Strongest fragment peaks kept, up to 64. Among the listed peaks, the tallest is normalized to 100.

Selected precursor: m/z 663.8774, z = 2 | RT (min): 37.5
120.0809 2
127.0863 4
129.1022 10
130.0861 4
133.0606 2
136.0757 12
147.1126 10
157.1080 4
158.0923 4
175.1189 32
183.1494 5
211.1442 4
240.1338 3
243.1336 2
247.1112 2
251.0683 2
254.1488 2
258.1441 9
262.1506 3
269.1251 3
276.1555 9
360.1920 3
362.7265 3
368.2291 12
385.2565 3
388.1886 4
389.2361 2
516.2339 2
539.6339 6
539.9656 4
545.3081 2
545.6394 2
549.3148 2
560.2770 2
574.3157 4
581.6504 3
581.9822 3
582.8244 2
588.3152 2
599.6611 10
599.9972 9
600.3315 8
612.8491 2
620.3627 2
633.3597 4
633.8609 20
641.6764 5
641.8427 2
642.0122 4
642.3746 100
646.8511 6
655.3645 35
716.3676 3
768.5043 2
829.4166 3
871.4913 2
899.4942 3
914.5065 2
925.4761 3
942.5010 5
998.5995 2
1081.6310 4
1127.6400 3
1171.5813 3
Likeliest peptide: unassigned

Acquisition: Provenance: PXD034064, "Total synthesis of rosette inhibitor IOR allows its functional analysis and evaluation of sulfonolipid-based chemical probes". Cleavage enzyme: trypsin.